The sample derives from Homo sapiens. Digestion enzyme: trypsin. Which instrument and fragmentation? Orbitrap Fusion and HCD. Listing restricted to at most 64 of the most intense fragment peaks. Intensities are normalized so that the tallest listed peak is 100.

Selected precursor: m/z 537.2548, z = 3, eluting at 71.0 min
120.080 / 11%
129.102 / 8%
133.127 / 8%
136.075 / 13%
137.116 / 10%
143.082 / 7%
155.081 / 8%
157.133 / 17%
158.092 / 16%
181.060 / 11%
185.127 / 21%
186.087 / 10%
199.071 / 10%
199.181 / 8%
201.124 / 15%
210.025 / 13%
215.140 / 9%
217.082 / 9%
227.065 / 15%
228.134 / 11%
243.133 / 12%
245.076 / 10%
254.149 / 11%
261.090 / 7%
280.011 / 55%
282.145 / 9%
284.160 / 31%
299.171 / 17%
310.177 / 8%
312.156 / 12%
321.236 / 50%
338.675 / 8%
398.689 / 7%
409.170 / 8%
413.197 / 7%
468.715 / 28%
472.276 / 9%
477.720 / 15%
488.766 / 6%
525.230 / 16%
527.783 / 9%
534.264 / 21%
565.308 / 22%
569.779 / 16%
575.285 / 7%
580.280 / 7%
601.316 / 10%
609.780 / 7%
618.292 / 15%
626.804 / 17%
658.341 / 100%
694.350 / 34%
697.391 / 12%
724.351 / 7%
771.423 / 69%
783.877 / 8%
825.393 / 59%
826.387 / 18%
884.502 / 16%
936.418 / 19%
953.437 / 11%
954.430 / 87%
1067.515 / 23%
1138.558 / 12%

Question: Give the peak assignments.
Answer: 185.127 y1 +R[+10.0083], 321.236 y2 +K[+8.0142], 565.308 y4 +ED, 694.350 y5 +E, 825.393 y6 +M, 413.197 y6(2+), 954.430 y7 +E, 477.720 y7(2+), 1067.515 y8 +I, 534.264 y8(2+), 1138.558 y9 +A, 569.779 y9(2+), 626.804 y10(2+) +N, 245.076 b2 +ED, 338.675 y5-H2O(2+), 936.418 y7-H2O, 468.715 y7-H2O(2+), 618.292 y10-NH3(2+), 227.065 b2-H2O, 525.230 b5-H2O, 217.082 a2, 158.092 internal-NA-CO, 186.087 internal-NA, 215.140 internal-IE-CO, 228.134 internal-IN, 243.133 internal-IE, 261.090 internal-EM, 299.171 internal-INA

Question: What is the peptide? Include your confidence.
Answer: EDINAIEMEEDK[+8.0142]R[+10.0083] (confidence 0.99)

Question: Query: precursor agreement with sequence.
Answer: Against the calculated m/z of 537.2546, the error is +0.3 ppm.

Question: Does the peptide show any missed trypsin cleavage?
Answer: Missed cleavages: none.

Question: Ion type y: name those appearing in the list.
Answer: y1, y2, y4, y5, y6, y7, y8, y9 and y10.